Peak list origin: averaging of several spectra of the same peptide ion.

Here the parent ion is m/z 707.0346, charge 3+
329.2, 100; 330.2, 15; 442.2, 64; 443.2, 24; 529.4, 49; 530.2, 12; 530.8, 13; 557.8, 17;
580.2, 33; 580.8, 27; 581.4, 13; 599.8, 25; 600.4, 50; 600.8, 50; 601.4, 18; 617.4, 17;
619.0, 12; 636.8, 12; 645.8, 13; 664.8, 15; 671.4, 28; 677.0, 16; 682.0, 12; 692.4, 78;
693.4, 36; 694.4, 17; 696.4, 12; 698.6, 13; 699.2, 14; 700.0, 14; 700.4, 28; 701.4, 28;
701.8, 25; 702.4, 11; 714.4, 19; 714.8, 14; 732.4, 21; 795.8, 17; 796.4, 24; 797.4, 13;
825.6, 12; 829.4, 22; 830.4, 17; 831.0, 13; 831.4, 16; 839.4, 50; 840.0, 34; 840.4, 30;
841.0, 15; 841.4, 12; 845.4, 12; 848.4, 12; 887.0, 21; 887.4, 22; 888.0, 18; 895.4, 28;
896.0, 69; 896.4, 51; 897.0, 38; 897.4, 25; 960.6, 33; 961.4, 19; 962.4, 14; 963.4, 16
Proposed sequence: DLDKPFLMPVDGVYSIPGR
Match confidence: 0.99
Modifications: none
Matched intensity: 40%
Order not fixed by the main ion series: D1-L7, P9-V10, Y14-S15, P17-R19
Ion assignments:
mz,ion
329.2,y3
692.4,y6
896.0,b16^2
442.2,y4
839.4,b15^2
529.4,y5 or b9^2
693.4,y6+i
960.6,b8
580.2,y11^2
443.2,y4+i
829.4,b7
714.4,b13^2
961.4,b8+i
963.4,y9
664.8,b12^2
645.8,y12^2
848.4,y8

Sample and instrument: The sample analysed here came from Danio rerio. Tandem mass spectra were obtained by CID. Fragments were measured at unit resolution, so match them within 0.5 m/z.